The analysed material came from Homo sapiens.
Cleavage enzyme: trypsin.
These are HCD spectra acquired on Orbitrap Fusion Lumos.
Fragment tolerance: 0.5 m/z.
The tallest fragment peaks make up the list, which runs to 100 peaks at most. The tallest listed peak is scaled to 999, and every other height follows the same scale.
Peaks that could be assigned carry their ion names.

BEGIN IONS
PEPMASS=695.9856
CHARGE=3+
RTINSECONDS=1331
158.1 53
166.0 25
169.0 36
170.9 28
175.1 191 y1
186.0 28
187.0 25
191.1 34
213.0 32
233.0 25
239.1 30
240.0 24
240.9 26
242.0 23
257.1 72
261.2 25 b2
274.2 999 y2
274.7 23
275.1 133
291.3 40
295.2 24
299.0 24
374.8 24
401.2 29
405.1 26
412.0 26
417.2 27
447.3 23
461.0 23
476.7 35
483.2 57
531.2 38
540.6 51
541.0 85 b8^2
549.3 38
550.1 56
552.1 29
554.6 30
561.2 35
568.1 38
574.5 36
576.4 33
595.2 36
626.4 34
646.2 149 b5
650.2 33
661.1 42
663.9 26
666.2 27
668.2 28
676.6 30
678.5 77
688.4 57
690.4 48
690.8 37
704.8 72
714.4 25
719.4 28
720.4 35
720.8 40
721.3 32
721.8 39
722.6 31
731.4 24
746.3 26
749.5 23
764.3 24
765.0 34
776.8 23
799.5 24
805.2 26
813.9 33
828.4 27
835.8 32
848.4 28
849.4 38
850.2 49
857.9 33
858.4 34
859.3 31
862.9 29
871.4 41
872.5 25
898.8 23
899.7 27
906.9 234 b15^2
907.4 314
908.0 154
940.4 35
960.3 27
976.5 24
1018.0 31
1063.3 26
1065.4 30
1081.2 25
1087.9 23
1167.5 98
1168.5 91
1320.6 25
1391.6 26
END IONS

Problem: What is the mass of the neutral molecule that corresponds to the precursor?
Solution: Applying (m/z − 1.00728) × 3 yields 2084.935 Da.

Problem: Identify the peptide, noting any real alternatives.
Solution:
* MENRDYRDAQEFAADVR, 99%